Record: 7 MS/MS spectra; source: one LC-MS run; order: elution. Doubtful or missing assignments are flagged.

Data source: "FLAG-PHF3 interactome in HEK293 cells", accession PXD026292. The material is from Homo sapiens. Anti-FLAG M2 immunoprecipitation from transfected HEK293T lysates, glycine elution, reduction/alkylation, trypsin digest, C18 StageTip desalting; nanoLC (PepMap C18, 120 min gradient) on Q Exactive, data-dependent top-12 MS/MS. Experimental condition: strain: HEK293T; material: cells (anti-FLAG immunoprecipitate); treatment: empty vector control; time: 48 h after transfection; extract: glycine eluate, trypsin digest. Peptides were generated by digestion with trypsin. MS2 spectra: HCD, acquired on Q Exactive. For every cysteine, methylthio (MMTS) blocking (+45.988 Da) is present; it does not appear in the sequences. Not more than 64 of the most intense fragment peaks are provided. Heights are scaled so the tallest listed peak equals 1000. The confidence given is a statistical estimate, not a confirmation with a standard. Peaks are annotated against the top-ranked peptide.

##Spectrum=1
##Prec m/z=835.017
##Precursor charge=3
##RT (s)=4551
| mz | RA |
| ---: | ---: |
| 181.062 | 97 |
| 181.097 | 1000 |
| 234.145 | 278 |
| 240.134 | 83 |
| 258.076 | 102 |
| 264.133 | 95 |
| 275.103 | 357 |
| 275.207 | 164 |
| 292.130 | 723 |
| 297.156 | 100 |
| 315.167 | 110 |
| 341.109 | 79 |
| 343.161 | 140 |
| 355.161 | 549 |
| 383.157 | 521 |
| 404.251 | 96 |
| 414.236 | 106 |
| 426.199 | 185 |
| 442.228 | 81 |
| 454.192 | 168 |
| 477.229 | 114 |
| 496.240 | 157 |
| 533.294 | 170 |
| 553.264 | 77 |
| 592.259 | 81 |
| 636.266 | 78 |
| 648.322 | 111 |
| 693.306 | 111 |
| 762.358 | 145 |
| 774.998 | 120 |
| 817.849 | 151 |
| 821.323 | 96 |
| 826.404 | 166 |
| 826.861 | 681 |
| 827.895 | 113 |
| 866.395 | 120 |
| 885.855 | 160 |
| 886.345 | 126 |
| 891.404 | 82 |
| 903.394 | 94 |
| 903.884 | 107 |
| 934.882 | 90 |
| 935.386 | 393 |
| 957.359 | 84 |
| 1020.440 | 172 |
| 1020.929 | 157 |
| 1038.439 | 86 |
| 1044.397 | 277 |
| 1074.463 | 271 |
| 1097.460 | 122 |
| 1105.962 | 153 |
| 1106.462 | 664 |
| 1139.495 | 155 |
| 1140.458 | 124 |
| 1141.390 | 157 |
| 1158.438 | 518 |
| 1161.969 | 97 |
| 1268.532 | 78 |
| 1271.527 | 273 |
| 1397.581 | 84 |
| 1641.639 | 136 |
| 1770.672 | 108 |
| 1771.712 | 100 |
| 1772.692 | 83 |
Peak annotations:
275.21	y2 +KK
404.25	y3 +E
533.29	y4 +E
648.32	y5 +N(+0.98)
762.36	y6 +N
891.40	y7 +E
1038.44	y8 +M(+15.99)
1139.50	y9 +T
1268.53	y10 +E
1397.58	y11 +E
1641.64	y13 +DE
821.32	y13++
1770.67	y14 +E
885.86	y14++
935.39	y15++ +V
1020.44	y17++ +GI
292.13	b2 +YQ
1106.46	b10
1097.46	y19-H2O++
1161.97	y20-NH3++
275.10	b2-NH3
264.13	a2
343.16	internal GDGI
Leading candidate: YQGDGIVEDEEETM(+15.99)ENN(+0.98)EEKK [fairly high]
Monoisotopic mass: 2502.0228 Da
Taxon: Homo sapiens
Order taken from the database: Y1-Q2, G3-D4, G5-I6, D9-E10

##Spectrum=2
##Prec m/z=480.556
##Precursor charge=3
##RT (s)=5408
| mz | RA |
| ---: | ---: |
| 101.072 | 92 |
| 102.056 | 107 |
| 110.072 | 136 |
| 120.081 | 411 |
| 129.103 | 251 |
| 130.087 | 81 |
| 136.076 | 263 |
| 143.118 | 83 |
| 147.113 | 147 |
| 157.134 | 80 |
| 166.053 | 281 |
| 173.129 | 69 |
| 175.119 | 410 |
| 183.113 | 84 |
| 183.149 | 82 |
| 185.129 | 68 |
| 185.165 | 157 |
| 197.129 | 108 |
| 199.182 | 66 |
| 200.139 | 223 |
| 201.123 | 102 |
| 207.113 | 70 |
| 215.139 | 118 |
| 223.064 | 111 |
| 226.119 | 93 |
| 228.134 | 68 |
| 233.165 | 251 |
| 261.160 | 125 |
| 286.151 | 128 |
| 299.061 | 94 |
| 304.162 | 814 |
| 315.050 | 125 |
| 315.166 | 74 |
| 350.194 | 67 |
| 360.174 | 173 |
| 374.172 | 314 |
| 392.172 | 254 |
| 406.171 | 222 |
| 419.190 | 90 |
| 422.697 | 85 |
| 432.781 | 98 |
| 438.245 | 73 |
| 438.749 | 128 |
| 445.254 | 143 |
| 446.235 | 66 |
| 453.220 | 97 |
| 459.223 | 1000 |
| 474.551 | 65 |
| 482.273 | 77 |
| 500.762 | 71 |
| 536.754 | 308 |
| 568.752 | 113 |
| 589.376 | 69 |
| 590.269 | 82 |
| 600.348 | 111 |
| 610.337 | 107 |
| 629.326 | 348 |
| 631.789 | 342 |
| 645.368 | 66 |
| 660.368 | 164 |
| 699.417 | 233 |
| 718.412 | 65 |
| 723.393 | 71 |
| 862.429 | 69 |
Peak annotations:
175.12	y1 +R
304.16	y2 +E
419.19	y3 +D
629.33	y5 +PI
315.17	y5++
590.27	y10++
286.15	y2-H2O
197.13	b2-CH4SO
459.22	precursor-CH4SO+++
474.55	precursor-H2O+++
102.06	imm E
Leading candidate: IM(+15.99)NVIGEPIDER + a calcium ion in place of two protons (+37.947 Da) (site open) [low]

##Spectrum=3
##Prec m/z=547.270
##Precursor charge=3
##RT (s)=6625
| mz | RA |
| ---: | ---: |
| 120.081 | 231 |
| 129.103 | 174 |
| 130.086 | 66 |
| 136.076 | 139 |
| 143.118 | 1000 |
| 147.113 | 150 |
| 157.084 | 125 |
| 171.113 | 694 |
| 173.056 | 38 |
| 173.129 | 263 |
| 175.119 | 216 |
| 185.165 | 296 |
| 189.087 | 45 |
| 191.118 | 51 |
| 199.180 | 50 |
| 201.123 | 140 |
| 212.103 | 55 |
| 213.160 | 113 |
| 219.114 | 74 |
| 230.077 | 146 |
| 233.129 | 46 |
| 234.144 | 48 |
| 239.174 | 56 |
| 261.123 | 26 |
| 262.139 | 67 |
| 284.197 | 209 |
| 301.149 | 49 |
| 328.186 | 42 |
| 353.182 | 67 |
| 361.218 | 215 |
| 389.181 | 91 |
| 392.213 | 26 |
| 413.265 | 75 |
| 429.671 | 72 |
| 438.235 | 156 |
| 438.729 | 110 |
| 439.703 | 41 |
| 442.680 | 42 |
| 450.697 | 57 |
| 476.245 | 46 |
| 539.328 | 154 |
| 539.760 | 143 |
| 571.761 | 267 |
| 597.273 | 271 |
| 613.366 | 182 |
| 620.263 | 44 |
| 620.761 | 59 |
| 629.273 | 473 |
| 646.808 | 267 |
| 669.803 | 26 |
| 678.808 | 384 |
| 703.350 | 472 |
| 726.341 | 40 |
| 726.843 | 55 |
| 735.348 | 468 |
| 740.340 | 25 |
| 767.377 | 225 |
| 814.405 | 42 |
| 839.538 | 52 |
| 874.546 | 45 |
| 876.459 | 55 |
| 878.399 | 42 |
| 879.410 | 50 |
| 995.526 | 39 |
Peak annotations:
175.12	y1 +R
361.22	y3 +SV
476.25	y4 +D
878.40	y8
439.70	y8++
571.76	y10++ +LE(+21.98)
629.27	y11++ +D
678.81	y12++ +V
735.35	y13++ +L
171.11	b2 +AV
284.20	b3 +L
814.41	y8-CH4SO
539.76	y10-CH4SO++
597.27	y11-CH4SO++
620.26	y11-H2O++
620.76	y11-NH3++
646.81	y12-CH4SO++
669.80	y12-H2O++
703.35	y13-CH4SO++
726.34	y13-H2O++
726.84	y13-NH3++
143.12	a2
185.17	internal VL-CO
213.16	internal VL
328.19	internal LVD
Leading candidate: AVLVDLEPGTM(+15.99)DSVR plus a sodium ion in place of a proton (+21.982 Da), site not determined [medium] or AVLVDLEP(+15.99)GTMDSVR with a sodium ion in place of a proton (+21.982 Da) (unlocalised) [very low]

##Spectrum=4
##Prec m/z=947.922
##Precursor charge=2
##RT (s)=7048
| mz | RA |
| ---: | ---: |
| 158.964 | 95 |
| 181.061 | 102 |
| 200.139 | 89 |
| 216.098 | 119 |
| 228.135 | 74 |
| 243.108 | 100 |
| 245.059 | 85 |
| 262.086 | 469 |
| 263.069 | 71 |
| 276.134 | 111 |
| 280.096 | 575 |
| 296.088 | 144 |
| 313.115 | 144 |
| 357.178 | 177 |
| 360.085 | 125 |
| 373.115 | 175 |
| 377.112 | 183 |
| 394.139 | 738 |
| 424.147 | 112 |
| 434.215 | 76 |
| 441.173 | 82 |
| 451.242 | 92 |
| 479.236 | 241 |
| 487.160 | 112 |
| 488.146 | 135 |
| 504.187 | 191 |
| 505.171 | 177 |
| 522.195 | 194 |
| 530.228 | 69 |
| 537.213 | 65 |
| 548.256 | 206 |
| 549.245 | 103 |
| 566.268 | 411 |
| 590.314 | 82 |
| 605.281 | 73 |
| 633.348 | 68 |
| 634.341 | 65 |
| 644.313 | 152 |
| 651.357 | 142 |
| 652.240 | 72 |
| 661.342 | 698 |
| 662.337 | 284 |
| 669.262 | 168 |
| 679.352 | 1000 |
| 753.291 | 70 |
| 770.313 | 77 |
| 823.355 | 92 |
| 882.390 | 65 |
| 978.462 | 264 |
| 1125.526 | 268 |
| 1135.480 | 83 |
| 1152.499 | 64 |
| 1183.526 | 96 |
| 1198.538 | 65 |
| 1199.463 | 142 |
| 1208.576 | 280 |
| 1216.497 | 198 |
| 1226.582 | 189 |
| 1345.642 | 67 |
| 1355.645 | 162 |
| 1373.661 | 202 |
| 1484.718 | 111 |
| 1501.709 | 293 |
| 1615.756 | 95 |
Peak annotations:
280.10	y2 +M(+15.99)N
394.14	y3 +N
522.20	y4 +Q
669.26	y5 +F
770.31	y6 +T
1216.50	y10
228.14	b2 +NL
479.24	b4 +NH
566.27	b5 +S
679.35	b6 +L
978.46	b9 +PSD
1125.53	b10 +F
1226.58	b11 +T
1373.66	b12 +F
1501.71	b13 +Q
1615.76	b14 +N
216.10	y2-CH4SO
262.09	y2-H2O
263.07	y2-NH3
377.11	y3-NH3
504.19	y4-H2O
505.17	y4-NH3
652.24	y5-NH3
753.29	y6-NH3
1152.50	y10-CH4SO
1199.46	y10-NH3
882.39	y15-NH3++
548.26	b5-H2O
549.25	b5-NH3
661.34	b6-H2O
1208.58	b11-H2O
605.28	b11-NH3++
1355.65	b12-H2O
200.14	a2
451.24	a4
651.36	a6
243.11	internal QN
276.13	internal FQ
537.21	internal FQNM(+15.99)
Leading candidate: NLNHSLPSDFTFQNM(+15.99)N [high]
Monoisotopic mass: 1893.8316 Da
Taxon: Homo sapiens
Specificity: one end was not made by the enzyme
Order taken from the database: N1-L2, N3-H4, P7-D9, M15-N16

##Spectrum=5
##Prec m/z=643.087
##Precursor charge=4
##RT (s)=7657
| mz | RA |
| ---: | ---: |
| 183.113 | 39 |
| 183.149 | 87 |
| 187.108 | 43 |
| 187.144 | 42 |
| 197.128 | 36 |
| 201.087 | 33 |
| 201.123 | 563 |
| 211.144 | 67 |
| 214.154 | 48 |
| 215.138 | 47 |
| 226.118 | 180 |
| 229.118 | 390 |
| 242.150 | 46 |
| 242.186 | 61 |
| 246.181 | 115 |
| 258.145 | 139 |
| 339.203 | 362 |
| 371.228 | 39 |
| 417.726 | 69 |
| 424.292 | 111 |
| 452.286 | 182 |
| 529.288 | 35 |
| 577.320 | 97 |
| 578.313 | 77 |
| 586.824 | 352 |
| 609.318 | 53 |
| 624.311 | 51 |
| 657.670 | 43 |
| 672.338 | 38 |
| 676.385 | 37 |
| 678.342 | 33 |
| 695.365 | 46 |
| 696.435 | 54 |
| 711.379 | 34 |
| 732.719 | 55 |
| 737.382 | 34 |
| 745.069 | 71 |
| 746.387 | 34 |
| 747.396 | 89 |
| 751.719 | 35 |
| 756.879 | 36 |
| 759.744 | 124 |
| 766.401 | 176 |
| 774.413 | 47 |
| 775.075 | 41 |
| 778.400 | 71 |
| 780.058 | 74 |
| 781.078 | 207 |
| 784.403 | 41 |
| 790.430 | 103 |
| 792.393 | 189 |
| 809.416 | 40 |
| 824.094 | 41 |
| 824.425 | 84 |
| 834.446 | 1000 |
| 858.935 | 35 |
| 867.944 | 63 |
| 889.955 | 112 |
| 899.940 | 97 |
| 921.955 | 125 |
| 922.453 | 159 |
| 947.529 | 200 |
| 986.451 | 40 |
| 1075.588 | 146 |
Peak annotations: no ion series assigned
Leading candidate: no peptide assigned

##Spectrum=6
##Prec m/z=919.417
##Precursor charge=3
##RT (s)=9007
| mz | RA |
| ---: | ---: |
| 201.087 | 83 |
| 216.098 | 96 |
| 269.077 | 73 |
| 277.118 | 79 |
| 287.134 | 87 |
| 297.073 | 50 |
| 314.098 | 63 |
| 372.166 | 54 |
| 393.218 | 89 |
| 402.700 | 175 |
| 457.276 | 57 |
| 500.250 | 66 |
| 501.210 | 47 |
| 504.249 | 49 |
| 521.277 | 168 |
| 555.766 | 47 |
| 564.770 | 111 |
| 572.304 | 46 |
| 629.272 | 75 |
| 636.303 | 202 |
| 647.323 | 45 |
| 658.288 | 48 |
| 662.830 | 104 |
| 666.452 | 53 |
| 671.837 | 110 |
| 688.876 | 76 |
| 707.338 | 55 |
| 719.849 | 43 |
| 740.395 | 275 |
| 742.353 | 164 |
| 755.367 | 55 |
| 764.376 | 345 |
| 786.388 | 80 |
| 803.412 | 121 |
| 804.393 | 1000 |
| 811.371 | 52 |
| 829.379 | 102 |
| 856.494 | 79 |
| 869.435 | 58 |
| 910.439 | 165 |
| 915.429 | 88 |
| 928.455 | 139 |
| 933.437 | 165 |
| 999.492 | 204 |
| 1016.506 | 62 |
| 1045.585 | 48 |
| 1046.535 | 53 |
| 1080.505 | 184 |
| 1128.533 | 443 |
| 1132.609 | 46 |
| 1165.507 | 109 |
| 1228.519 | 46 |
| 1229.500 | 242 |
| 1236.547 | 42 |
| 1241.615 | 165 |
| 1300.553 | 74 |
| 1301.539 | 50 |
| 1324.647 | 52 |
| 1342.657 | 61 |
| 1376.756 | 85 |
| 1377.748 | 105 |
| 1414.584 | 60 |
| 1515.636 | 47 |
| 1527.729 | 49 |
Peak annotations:
393.22	y3 +M(+15.99)VK
521.28	y4 +Q
636.30	y5 +N(+0.98)
707.34	y6 +A
804.39	y7 +P
402.70	y7++
933.44	y8 +E
1080.51	y9 +F
1229.50	y10 +C
1414.58	y12 +NA
1515.64	y13 +T
372.17	b3 +AYH
501.21	b4 +E
629.27	b5 +Q
742.35	b6 +L
829.38	b7 +S
928.46	b8 +V
999.49	b9 +A
500.25	b9++
1128.53	b10 +E
564.77	b10++
1241.62	b11 +I
1342.66	b12 +T
671.84	b12++
764.38	b14++ +NA
457.28	y4-CH4SO
504.25	y4-NH3
572.30	y5-CH4SO
740.40	y7-CH4SO
869.44	y8-CH4SO
915.43	y8-H2O
1016.51	y9-CH4SO
1165.51	y10-CH4SO
1236.55	y11-CH4SO
811.37	b7-H2O
910.44	b8-H2O
555.77	b10-H2O++
1324.65	b12-H2O
662.83	b12-H2O++
719.85	b13-H2O++
755.37	b14-H2O++
201.09	internal AE
216.10	internal TN
269.08	internal CF-CO
277.12	internal FE
287.13	internal TNA
297.07	internal CF
658.29	internal PAN(+0.98)QM(+15.99)V
Leading candidate: AYHEQLSVAEITNACFEPAN(+0.98)QM(+15.99)VK [high]
Monoisotopic mass: 2755.2292 Da
Order taken from the database: A1-H3, N13-A14, M22-K24

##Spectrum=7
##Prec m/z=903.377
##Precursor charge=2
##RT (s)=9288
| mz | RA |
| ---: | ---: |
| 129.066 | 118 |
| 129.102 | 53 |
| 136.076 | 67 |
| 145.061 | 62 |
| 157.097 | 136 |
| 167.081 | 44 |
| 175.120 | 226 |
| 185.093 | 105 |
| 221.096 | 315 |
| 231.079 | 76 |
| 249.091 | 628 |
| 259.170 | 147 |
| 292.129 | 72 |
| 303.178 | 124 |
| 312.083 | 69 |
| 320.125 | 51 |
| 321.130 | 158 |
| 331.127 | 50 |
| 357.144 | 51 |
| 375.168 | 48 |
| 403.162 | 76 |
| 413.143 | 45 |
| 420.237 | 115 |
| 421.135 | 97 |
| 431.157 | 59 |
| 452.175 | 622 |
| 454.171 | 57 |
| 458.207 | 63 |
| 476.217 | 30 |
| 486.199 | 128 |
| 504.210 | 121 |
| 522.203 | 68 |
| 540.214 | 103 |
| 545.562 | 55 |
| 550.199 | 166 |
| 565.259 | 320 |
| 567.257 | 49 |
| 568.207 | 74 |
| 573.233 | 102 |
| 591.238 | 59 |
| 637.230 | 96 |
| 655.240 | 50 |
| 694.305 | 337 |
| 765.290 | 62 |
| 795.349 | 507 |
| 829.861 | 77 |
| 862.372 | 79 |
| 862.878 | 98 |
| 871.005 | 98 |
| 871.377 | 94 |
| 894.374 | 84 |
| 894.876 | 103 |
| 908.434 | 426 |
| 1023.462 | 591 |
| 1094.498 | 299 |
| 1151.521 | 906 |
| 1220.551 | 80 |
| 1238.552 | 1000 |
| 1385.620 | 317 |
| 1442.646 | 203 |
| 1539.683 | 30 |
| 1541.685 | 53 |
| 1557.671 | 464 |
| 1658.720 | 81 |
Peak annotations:
175.12	y1 +R
303.18	y2 +Q
452.18	y3 +C
565.26	y4 +I
694.31	y5 +E
795.35	y6 +T
908.43	y7 +L
1023.46	y8 +D
1094.50	y9 +A
1151.52	y10 +G
1238.55	y11 +S
1385.62	y12 +F
1442.65	y13 +G
1557.67	y14 +N(+0.98)
1658.72	y15 +T
829.86	y15++
249.09	b2 +M(+15.99)T
421.14	b4 +N(+0.98)G
568.21	b5 +F
655.24	b6 +S
567.26	y10-H2O++
1220.55	y11-H2O
185.09	b2-CH4SO
231.08	b2-H2O
504.21	b5-CH4SO
550.20	b5-H2O
591.24	b6-CH4SO
637.23	b6-H2O
765.29	b8-H2O
221.10	a2
540.21	a5
871.38	precursor-CH4SO++
894.37	precursor-H2O++
129.07	internal GA
145.06	internal SG
292.13	internal GFS
320.13	internal N(+0.98)GF
331.13	internal SGAD
894.88	precursor-H2O++ isotope
Leading candidate: M(+15.99)TN(+0.98)GFSGADLTEICQR [high]
Monoisotopic mass: 1804.7430 Da
Taxon: Homo sapiens
Order taken from the database: none